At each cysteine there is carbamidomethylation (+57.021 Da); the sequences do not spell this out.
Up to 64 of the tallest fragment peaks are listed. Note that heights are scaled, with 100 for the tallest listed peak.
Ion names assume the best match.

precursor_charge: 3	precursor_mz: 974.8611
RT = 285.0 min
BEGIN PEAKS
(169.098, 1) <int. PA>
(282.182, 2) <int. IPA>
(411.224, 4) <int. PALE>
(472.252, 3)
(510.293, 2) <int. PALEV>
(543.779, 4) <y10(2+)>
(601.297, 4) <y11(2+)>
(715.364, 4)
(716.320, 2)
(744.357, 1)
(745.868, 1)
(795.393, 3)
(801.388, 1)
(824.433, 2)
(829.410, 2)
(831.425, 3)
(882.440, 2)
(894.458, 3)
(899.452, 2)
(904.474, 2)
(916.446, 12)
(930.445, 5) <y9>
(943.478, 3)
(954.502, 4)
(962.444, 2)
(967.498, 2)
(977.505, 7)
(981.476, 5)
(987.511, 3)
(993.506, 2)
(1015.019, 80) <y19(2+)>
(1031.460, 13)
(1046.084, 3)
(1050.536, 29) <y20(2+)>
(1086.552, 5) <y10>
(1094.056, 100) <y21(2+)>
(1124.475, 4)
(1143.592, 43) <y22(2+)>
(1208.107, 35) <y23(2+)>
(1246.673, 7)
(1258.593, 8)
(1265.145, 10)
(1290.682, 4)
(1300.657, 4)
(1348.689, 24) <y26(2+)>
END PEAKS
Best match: LIPALEVSAPVSFLVNADRPGSPSAVCR, fairly confident
Monoisotopic mass: 2921.5433 Da; From protein: Putative transmembrane protein (BN1205_025070, B6KJD9); Residues whose order the peaks leave open: P3-L5, P10-A17, P20-R28

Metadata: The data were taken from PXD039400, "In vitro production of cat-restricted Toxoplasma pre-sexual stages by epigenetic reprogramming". Species listed for the study: Homo sapiens and Toxoplasma gondii RH. Recorded for this sample: strain: RH AP2XII-1 mAID / AP2XI-2 mAID; material: infected human foreskin fibroblast cells; genotype: AP2XII-1 and AP2XI-2 conditional double knockdown (auxin-inducible degron); treatment: indole-3-acetic acid (AP2 depletion); time: 48 h; medium: DMEM with 10% fetal bovine serum. Protein digestion was performed with trypsin. Which instrument? Q Exactive HF.